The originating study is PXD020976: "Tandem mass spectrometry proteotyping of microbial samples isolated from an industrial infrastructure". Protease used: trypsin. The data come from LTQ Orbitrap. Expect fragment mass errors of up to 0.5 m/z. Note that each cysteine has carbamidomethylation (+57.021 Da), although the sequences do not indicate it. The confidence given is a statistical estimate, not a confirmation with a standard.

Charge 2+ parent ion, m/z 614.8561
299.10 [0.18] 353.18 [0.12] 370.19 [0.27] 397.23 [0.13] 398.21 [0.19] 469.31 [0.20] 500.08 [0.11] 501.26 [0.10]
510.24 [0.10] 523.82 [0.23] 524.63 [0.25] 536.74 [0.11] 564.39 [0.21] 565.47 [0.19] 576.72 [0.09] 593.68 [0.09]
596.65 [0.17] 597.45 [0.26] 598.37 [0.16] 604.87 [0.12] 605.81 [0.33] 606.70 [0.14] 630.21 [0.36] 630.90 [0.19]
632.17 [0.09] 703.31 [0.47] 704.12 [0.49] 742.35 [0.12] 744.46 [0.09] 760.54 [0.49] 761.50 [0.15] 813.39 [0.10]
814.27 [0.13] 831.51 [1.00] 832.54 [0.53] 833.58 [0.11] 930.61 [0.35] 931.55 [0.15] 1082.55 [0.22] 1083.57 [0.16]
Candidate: VGAAVAYSIIHK
Confidence: almost certain, 99%
PTMs: none; Theoretical neutral mass: 1227.6976 Da; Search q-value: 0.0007; Protein: L-lactate dehydrogenase (LEL_02241, A0A162IVL5); Location: 17-28
Annotated peaks: 299.10 is b4; 370.19 is a5; 397.23 is y3; 398.21 is b5; 469.31 is b6; 510.24 is y4; 597.45 is y5; 605.81 is p-H2O(2+); 760.54 is y6; 761.50 is y6 13C; 831.51 is y7; 930.61 is y8; 931.55 is y8 13C; 1082.55 is b11; 1083.57 is b11 13C